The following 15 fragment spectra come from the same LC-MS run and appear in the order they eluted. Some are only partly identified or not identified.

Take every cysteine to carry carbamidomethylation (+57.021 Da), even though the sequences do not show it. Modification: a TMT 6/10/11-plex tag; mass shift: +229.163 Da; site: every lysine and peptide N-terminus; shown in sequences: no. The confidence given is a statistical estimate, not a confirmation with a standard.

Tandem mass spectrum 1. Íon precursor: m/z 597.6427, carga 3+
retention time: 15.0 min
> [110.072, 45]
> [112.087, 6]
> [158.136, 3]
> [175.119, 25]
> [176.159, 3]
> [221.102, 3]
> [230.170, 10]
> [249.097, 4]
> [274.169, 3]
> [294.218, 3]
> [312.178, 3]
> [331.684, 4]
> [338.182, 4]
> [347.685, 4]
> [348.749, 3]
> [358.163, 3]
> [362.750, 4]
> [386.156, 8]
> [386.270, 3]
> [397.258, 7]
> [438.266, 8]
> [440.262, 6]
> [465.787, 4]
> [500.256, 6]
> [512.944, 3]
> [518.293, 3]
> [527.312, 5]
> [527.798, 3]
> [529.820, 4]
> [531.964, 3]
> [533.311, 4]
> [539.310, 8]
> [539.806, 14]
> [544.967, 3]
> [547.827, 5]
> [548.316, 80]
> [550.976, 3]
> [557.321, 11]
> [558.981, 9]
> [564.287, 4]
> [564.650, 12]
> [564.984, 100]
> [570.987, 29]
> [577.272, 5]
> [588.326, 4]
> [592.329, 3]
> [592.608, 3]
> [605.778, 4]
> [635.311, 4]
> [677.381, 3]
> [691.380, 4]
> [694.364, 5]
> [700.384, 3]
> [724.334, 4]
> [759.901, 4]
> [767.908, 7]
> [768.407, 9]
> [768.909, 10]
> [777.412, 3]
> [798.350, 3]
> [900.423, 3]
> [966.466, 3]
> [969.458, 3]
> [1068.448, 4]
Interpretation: KHS[Phospho]HQWHHR (very high, 99%)
PTMs: phosphorylation on S3; Protein: Zinc transporter ZIP10 (Slc39a10, Q6P5F6)
Assignments:
mz,ion
175.119,y1
312.178,y2
635.311,y4
900.423,y6
294.218,b1^2
362.750,b2^2
969.458,y7-98
397.258,b3-98^2
465.787,b4-98^2
529.820,b5-98^2
691.380,b7-98^2
759.901,b8-98^2
564.984,precursor-98^3
110.072,Imm-H
112.087,Imm-R-17
230.170,tag ion

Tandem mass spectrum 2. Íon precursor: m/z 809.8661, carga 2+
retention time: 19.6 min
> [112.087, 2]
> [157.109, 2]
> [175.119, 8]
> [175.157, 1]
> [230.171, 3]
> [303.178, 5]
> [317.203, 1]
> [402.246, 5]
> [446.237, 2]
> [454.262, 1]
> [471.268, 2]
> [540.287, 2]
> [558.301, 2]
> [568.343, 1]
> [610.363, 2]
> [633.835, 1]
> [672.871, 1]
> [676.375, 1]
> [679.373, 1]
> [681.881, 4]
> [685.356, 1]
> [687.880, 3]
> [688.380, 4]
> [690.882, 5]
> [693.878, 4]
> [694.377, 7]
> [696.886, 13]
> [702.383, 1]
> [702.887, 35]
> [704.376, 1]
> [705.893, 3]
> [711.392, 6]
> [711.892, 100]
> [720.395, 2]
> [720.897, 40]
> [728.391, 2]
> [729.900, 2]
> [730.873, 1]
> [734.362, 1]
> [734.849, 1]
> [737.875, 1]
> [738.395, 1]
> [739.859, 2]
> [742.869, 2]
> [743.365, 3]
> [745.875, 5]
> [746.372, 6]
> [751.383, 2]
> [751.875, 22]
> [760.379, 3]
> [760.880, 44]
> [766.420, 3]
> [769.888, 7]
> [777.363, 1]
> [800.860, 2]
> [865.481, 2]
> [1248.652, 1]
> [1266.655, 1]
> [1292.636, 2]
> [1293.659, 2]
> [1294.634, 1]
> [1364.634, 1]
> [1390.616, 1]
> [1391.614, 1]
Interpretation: SHRS[Phospho]SVSS[Phospho]VGAR (moderate, 75%); SHRS[Phospho]SVS[Phospho]SVGAR (very low, 10%); SHRSS[Phospho]VSS[Phospho]VGAR (very low, 10%)
Too few site-determining ions to place the modification firmly.
Protein: FERM domain-containing protein 8 (Frmd8, Q3UFK8)
Assignments, taking the likeliest candidate:
mz,ion
175.119,y1
303.178,y3
402.246,y4
317.203,b1
454.262,b2
610.363,b3
777.363,b4
157.109,y1-18
471.268,y5-98
558.301,y6-98
766.420,b5-98
865.481,b6-98
760.880,precursor-98^2
800.860,precursor-18^2
112.087,Imm-R-17
230.171,tag ion

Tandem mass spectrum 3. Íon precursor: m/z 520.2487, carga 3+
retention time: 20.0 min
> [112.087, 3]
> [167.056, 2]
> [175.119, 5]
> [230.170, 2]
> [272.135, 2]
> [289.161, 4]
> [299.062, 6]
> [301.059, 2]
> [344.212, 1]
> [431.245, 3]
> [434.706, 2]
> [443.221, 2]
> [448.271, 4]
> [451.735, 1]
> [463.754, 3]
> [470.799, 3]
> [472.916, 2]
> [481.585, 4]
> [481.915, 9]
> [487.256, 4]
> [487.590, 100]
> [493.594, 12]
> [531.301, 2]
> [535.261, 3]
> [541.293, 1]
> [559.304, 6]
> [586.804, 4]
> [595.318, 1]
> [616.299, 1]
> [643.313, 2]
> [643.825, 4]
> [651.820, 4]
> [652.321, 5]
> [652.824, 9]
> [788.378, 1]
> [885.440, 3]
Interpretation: NSQPNRYT[Phospho]NR (very high, 99%)
PTMs: phosphorylation on T8; Protein: Cyclin-dependent kinase 9 (Cdk9, Q99J95)
Assignments:
mz,ion
175.119,y1
289.161,y2
344.212,b1
431.245,b2
559.304,b3
463.754,b6^2
272.135,y2-17
535.261,y4-98
451.735,y7-98^2
541.293,b3-18
586.804,b8-98^2
643.825,b9-98^2
487.590,precursor-98^3
112.087,Imm-R-17
230.170,tag ion

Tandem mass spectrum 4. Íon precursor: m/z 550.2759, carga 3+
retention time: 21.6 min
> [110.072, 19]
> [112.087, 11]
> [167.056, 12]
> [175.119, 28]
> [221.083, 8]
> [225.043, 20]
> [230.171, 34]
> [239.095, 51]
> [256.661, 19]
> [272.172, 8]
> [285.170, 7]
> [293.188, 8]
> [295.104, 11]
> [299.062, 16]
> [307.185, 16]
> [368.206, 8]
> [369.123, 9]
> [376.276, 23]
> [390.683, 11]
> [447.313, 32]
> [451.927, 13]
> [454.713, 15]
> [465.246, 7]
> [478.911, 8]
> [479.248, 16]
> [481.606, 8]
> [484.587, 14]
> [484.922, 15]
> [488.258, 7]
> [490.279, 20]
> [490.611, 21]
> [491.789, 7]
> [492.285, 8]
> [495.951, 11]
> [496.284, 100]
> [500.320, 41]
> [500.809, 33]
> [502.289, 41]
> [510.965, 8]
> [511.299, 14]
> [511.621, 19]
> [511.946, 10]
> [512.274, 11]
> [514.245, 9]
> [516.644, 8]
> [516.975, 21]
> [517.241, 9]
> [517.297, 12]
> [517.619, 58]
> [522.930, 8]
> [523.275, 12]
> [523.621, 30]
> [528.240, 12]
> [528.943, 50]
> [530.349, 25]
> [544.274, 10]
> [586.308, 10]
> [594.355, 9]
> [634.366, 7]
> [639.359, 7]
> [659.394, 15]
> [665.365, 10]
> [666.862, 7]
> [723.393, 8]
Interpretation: RGS[Phospho]TSQEM[Oxidation]AK (high, 90%); RGST[Phospho]SQEM[Oxidation]AK (very low, 10%)
Too few site-determining ions to place the modification firmly.
PTMs: phosphorylation on S3 and oxidation on M8; Protein: Biorientation of chromosomes in cell division protein 1-like 1 (Bod1l, E9Q6J5)
Assignments, taking the likeliest candidate:
mz,ion
376.276,y1
447.313,y2
594.355,y3
723.393,y4
528.240,b7^2
530.349,y3-64
659.394,y4-64
256.661,b3-98^2
307.185,b4-98^2
390.683,b5-18^2
454.713,b6-18^2
479.248,b7-98^2
517.619,precursor-98^3
528.943,precursor-64^3
544.274,precursor-18^3
112.087,Imm-R-17
230.171,tag ion

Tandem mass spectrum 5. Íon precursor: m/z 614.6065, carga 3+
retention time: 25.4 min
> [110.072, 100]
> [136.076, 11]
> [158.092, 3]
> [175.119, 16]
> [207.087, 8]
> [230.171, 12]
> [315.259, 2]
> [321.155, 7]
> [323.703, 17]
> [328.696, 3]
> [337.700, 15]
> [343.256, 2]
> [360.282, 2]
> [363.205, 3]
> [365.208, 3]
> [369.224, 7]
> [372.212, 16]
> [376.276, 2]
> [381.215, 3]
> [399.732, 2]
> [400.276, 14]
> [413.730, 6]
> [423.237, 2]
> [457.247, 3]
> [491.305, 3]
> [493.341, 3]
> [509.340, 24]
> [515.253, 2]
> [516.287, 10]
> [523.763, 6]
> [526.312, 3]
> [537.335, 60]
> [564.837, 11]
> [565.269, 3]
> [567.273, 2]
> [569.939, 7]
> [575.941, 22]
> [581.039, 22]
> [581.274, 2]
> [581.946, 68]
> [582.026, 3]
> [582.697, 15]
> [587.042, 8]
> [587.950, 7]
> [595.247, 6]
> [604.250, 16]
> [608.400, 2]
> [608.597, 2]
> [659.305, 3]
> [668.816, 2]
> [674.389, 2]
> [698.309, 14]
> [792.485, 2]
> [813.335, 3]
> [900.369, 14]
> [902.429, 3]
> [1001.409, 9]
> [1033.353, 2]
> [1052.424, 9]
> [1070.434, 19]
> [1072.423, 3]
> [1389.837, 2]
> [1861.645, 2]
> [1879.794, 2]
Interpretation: IGHHS[Phospho]TSDDSSAYR (high, 95%)
PTMs: phosphorylation on S5; Protein: 2-oxoisovalerate dehydrogenase subunit alpha, mitochondrial (Bckdha, P50136)
Assignments:
mz,ion
175.119,y1
698.309,y6
813.335,y7
900.369,y8
1001.409,y9
343.256,b1
400.276,b2
537.335,b3
674.389,b4
337.700,b4^2
158.092,y1-17
321.155,y2-17
565.269,y5-18
1070.434,y10-98
604.250,y11-98^2
328.696,b4-18^2
372.212,b5-98^2
523.763,b8-98^2
581.274,b9-98^2
315.259,a1
509.340,a3
581.946,precursor-98^3
608.597,precursor-18^3
110.072,Imm-H
136.076,Imm-Y
230.171,tag ion

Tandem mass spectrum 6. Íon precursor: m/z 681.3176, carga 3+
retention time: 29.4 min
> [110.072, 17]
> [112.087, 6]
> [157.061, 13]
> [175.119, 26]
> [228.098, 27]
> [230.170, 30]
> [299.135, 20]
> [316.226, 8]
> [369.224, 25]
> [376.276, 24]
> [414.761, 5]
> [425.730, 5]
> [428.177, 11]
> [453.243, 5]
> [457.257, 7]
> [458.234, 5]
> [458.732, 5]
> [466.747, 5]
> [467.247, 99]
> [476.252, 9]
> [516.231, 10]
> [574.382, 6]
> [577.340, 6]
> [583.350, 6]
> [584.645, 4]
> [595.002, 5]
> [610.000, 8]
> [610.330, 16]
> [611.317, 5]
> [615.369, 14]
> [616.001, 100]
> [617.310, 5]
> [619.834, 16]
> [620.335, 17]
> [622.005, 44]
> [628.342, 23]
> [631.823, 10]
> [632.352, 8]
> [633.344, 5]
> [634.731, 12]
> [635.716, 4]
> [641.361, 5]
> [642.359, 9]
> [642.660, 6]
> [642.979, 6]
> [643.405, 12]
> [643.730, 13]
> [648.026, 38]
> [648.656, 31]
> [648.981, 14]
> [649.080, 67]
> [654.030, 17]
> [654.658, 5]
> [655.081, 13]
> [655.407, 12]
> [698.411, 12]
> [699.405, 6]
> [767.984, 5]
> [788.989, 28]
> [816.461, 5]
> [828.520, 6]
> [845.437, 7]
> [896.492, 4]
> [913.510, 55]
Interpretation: NHS[Phospho]GSRT[Phospho]PPVALSSSR (low, 45%); NHSGS[Phospho]RT[Phospho]PPVALSSSR (very low, 35%); NHS[Phospho]GS[Phospho]RTPPVALSSSR (very low, 5%)
Too few site-determining ions to place the modification firmly.
Protein: Serine/arginine repetitive matrix protein 2 (Srrm2, Q8BTI8)
Assignments, taking the likeliest candidate:
mz,ion
175.119,y1
620.335,y6
816.461,y8
913.510,y9
457.257,y9^2
896.492,y9-17
425.730,b6-98^2
516.231,b7-98^2
648.656,precursor-98^3
110.072,Imm-H
112.087,Imm-R-17
230.170,tag ion

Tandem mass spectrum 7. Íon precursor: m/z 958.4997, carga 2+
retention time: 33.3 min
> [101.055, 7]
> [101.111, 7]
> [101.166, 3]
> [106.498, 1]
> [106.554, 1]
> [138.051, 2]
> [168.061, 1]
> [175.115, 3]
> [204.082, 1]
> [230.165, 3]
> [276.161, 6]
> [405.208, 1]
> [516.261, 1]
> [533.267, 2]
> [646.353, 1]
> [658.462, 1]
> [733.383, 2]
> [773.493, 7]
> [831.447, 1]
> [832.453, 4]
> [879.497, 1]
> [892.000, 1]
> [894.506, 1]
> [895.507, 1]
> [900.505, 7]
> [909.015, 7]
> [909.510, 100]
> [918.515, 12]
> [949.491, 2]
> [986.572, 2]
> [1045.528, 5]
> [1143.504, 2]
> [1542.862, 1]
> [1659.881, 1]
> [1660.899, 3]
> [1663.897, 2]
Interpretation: AKDS[Phospho]GSVSLQETR (low, 50%); AKDSGS[Phospho]VSLQETR (low, 45%)
Too few site-determining ions to place the modification firmly.
Protein: STE20-like serine/threonine-protein kinase (Slk, O54988)
Assignments, taking the likeliest candidate:
mz,ion
405.208,y3
533.267,y4
646.353,y5
733.383,y6
832.453,y7
1143.504,y10
658.462,b2
773.493,b3
1045.528,y10-98
986.572,b6-98
1542.862,b11-98
909.510,precursor-98^2
949.491,precursor-18^2

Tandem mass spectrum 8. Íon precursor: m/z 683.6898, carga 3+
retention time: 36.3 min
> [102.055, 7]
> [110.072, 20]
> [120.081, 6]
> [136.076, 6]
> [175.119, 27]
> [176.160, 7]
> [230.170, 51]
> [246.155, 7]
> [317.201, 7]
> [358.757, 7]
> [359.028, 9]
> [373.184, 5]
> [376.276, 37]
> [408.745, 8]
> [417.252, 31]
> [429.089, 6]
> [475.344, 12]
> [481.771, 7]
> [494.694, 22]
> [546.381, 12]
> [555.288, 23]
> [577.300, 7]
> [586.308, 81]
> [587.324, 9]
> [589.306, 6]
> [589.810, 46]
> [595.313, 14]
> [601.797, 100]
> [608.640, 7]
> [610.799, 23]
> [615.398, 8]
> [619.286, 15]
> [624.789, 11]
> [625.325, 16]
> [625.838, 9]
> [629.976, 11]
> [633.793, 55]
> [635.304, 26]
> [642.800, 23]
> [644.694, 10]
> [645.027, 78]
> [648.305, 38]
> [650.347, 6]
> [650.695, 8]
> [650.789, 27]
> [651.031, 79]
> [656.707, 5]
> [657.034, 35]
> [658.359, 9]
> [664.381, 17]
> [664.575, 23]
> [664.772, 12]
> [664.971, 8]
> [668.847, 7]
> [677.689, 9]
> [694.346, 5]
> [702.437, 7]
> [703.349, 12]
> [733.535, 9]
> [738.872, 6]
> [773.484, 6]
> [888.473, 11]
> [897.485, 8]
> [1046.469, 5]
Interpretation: KMDETDASS[Phospho]AVK (high, 95%)
PTMs: phosphorylation on S9; Protein: TAR DNA-binding protein 43 (Tardbp, Q921F2)
Assignments:
mz,ion
376.276,y1
475.344,y2
546.381,y3
417.252,b3^2
481.771,b4^2
589.810,b6^2
625.325,b7^2
668.847,b8^2
615.398,y4-98
702.437,y5-98
703.349,b9-98^2
738.872,b10-98^2
651.031,precursor-98^3
677.689,precursor-18^3
102.055,Imm-E
230.170,tag ion

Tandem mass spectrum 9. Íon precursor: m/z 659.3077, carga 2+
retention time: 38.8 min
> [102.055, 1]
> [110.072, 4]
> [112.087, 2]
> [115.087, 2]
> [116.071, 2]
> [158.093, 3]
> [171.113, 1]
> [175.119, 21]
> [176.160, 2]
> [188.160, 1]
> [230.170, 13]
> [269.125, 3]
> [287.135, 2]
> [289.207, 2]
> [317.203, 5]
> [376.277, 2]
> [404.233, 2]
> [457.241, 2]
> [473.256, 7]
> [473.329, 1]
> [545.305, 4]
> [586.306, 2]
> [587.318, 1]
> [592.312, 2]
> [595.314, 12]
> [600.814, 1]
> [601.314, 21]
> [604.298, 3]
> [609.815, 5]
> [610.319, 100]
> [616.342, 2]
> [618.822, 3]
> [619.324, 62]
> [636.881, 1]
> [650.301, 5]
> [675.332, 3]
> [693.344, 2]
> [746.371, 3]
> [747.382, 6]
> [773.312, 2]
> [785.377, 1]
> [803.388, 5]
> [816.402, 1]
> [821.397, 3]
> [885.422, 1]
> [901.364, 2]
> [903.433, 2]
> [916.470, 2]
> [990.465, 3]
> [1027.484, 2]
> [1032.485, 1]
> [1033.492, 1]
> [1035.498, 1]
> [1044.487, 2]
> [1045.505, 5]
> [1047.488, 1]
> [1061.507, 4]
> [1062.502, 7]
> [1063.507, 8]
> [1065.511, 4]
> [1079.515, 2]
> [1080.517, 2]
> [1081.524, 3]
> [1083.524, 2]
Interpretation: SSS[Phospho]MAAGLER (very high, 98%)
PTMs: phosphorylation on S3; Protein: BAR/IMD domain-containing adapter protein 2 (Baiap2, Q8BKX1)
Assignments:
mz,ion
175.119,y1
545.305,y5
616.342,y6
747.382,y7
317.203,b1
404.233,b2
773.312,b5
901.364,b7
158.093,y1-17
287.135,y2-17
457.241,y4-17
816.402,y8-98
903.433,y9-98
473.256,b3-98
604.298,b4-98
675.332,b5-98
746.371,b6-98
803.388,b7-98
916.470,b8-98
289.207,a1
610.319,precursor-98^2
650.301,precursor-18^2
171.113,int(GL)
102.055,Imm-E
112.087,Imm-R-17
230.170,tag ion

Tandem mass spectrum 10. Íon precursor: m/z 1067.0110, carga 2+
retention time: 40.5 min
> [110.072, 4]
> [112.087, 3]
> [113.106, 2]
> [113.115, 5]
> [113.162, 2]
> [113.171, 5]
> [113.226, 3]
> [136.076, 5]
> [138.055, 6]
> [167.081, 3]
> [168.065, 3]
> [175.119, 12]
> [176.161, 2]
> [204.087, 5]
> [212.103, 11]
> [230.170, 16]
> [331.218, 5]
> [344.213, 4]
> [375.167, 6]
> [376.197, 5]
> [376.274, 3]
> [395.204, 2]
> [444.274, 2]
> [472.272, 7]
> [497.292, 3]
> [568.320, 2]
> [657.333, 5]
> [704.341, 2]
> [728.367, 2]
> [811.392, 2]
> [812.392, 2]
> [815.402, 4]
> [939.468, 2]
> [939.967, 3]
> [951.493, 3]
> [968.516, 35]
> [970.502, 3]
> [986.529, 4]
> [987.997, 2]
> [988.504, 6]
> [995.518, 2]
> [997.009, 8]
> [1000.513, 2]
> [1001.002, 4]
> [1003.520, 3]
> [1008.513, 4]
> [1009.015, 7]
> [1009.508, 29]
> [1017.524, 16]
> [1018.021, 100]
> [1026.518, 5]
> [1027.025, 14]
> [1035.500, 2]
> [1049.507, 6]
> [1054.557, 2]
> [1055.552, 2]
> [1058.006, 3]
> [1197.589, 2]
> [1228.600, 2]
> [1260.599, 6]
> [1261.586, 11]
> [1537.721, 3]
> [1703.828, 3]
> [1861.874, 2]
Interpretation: NQPFLGYRGS[Phospho]QAESNR (high, 85%)
PTMs: phosphorylation on S10; Protein: Long-chain fatty acid transport protein 5 (Slc27a5, Q4LDG0)
Assignments:
mz,ion
175.119,y1
376.197,y3
344.213,b1
472.272,b2
444.274,a2
1018.021,precursor-98^2
1058.006,precursor-18^2
112.087,Imm-R-17
136.076,Imm-Y
230.170,tag ion

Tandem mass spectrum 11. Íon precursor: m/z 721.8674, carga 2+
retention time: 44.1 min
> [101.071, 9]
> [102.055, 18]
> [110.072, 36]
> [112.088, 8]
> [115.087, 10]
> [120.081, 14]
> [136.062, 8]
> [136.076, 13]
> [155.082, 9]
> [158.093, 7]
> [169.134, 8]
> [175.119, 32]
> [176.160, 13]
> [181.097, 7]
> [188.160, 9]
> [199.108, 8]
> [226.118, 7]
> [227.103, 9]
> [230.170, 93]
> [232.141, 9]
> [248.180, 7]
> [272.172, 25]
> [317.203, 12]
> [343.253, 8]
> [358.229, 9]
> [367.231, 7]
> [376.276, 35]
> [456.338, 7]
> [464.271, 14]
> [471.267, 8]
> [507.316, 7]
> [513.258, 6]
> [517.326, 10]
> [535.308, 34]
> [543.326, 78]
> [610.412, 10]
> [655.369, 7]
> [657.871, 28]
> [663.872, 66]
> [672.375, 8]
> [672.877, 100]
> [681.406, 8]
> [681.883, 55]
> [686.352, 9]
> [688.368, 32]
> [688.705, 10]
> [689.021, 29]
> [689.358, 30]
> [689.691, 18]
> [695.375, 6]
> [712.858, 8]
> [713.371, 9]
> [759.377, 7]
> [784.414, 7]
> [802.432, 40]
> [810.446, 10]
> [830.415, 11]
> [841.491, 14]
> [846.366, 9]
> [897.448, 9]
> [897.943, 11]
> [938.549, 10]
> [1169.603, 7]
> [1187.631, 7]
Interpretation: SFAPST[Phospho]PLTGR (moderate, 65%); SFAPS[Phospho]TPLTGR (very low, 30%)
Too few site-determining ions to place the modification firmly.
Protein: Retinoblastoma-like protein 1 (Rbl1, Q64701)
Assignments, taking the likeliest candidate:
mz,ion
175.119,y1
232.141,y2
543.326,y5
317.203,b1
464.271,b2
535.308,b3
158.093,y1-17
810.446,y8-98
802.432,b6-98
507.316,a3
672.877,precursor-98^2
712.858,precursor-18^2
112.088,Imm-R-17
120.081,Imm-F
230.170,tag ion

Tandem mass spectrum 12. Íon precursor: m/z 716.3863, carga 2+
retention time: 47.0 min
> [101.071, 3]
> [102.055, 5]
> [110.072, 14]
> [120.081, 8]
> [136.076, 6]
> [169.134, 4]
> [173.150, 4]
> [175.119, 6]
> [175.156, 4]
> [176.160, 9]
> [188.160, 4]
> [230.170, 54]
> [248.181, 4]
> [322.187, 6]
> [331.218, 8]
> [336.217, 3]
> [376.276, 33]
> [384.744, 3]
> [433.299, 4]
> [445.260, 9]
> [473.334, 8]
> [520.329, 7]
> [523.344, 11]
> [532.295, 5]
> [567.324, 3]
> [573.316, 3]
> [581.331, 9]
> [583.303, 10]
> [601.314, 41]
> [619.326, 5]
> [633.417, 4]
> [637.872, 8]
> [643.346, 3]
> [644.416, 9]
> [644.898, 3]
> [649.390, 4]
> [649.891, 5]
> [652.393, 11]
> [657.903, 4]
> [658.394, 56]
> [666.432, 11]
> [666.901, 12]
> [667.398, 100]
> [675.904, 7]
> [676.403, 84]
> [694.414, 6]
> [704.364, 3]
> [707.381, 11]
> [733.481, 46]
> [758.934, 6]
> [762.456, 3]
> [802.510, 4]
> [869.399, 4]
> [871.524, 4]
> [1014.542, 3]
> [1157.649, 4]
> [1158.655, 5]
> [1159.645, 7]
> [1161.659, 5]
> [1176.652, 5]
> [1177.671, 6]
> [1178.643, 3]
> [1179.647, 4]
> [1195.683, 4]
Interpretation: TNSS[Phospho]PLFK (very high, 99%)
PTMs: phosphorylation on S4; Protein: PHD finger protein 3 (Phf3, B2RQG2)
Assignments:
mz,ion
376.276,y1
523.344,y2
733.481,y4
331.218,b1
445.260,b2
532.295,b3
802.510,y5-98
601.314,b4-98
667.398,precursor-98^2
707.381,precursor-18^2
120.081,Imm-F
230.170,tag ion

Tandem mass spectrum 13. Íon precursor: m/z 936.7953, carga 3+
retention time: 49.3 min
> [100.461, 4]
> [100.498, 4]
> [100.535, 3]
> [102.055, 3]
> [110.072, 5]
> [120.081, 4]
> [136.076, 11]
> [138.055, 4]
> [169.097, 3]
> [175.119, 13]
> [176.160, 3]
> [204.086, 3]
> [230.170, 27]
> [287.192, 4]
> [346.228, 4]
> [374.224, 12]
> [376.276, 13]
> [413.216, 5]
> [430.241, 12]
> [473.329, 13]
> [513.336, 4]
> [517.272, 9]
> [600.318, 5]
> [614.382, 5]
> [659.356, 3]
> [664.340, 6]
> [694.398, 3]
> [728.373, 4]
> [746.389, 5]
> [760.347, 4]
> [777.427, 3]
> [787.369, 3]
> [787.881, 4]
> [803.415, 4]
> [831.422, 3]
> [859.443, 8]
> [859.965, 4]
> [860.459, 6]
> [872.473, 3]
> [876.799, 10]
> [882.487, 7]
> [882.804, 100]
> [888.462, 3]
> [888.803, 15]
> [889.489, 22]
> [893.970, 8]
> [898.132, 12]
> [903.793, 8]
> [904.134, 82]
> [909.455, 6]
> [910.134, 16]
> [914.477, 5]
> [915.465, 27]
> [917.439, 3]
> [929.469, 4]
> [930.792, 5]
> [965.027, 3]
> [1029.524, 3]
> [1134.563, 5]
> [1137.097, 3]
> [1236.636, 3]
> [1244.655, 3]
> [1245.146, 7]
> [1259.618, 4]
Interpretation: GSPECVGLTETKS[Phospho]M[Oxidation]IFSPASR (moderate, 65%); GSPECVGLTET[Phospho]KSM[Oxidation]IFSPASR (very low, 25%); GSPECVGLT[Phospho]ETKSM[Oxidation]IFSPASR (very low, 5%)
Too few site-determining ions to place the modification firmly.
Protein: Stromal interaction molecule 2 (Stim2, P83093)
Assignments, taking the likeliest candidate:
mz,ion
175.119,y1
430.241,y4
517.272,y5
664.340,y6
777.427,y7
287.192,b1
374.224,b2
600.318,b4
760.347,b5
1029.524,b8
1259.618,b10
413.216,y4-17
860.459,y8-64
893.970,b13-98^2
346.228,a2
904.134,precursor-98^3
915.465,precursor-64^3
930.792,precursor-18^3
102.055,Imm-E
120.081,Imm-F
230.170,tag ion

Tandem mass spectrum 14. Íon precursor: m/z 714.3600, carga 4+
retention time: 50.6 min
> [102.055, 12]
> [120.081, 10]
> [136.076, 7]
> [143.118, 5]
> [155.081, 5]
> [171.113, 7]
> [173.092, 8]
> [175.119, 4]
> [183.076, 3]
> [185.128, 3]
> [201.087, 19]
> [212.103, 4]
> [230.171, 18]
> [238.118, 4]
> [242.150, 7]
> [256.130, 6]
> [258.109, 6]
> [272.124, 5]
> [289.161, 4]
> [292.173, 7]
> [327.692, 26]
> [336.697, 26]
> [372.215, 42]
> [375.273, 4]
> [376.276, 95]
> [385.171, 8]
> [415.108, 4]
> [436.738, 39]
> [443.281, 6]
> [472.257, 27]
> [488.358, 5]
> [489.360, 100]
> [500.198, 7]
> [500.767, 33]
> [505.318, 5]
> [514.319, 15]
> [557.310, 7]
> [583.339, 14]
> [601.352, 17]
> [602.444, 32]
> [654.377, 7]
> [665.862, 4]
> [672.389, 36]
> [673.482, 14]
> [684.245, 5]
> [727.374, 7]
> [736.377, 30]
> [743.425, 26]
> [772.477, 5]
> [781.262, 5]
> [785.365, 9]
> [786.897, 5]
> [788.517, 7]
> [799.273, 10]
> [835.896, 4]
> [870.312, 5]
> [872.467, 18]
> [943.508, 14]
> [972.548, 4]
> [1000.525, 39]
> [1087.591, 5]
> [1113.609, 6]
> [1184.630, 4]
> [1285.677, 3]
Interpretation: AAAASAAEAGIATPGTEDS[Phospho]DDALLK (high, 95%)
PTMs: phosphorylation on S19; Protein: 26S proteasome non-ATPase regulatory subunit 4 (Psmd4, O35226)
Assignments:
mz,ion
376.276,y1
489.360,y2
602.444,y3
673.482,y4
785.365,y12^2
835.896,y13^2
443.281,b3
514.319,b4
601.352,b5
672.389,b6
743.425,b7
872.467,b8
943.508,b9
1000.525,b10
1113.609,b11
972.548,y7-98
1087.591,y8-98
736.377,y12-98^2
786.897,y13-98^2
583.339,b5-18
654.377,b6-18
143.118,int(GI-28)
155.081,int(PG)
171.113,int(GI)
173.092,int(AT)
183.076,int(AE-18)
185.128,int(IA)
201.087,int(AE)
238.118,int(TPG-18)
242.150,int(AGI)
256.130,int(TPG)
258.109,int(EAG)
272.124,int(AAE)
385.171,int(PGTE)
500.198,int(PGTED)
102.055,Imm-E
230.171,tag ion

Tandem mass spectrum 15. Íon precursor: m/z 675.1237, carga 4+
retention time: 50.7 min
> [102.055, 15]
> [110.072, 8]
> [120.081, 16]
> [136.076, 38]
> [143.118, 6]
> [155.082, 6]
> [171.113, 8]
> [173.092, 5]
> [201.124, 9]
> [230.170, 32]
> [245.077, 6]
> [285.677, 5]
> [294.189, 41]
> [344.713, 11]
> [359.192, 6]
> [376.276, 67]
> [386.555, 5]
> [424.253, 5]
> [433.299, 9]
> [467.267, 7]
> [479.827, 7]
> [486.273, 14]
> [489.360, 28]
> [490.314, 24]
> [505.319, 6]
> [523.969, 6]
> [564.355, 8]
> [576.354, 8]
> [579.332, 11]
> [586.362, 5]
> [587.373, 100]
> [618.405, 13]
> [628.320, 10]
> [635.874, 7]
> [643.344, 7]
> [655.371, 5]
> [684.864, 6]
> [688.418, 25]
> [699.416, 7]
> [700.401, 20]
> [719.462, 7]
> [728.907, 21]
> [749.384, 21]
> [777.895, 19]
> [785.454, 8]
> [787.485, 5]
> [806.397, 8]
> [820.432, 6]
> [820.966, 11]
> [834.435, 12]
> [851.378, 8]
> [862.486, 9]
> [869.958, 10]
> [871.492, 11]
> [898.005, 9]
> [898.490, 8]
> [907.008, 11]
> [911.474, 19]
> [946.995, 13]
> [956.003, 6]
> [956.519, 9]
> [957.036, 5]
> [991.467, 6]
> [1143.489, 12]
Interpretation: VSES[Phospho]EGKLEGLATAVTPNK (low, 55%); VS[Phospho]ESEGKLEGLATAVTPNK (low, 45%)
Too few site-determining ions to place the modification firmly.
Protein: Oxysterol-binding protein-related protein 11 (Osbpl11, Q8CI95)
Assignments, taking the likeliest candidate:
mz,ion
376.276,y1
490.314,y2
587.373,y3
294.189,y3^2
688.418,y4
344.713,y4^2
787.485,y5
628.320,b7^2
684.864,b8^2
749.384,b9^2
777.895,b10^2
834.435,b11^2
869.958,b12^2
956.003,b14^2
285.677,y3-17^2
579.332,b7-98^2
635.874,b8-98^2
700.401,b9-98^2
728.907,b10-98^2
785.454,b11-98^2
820.966,b12-98^2
871.492,b13-98^2
911.474,b13-18^2
907.008,b14-98^2
946.995,b14-18^2
143.118,int(GL-28)
155.082,int(AT-18)
171.113,int(GL)
173.092,int(AT)
201.124,int(VT)
102.055,Imm-E
230.170,tag ion

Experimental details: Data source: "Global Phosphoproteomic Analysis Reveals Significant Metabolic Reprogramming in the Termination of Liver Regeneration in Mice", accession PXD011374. The sample was sourced from Mus musculus. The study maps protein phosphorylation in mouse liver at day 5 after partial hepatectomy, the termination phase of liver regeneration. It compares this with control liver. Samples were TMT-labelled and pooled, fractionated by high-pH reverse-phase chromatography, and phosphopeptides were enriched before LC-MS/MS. Experimental condition: material: liver; extract: phosphopeptides (IMAC enrichment). The digestion used trypsin. Which instrument and fragmentation? Q Exactive Plus and HCD.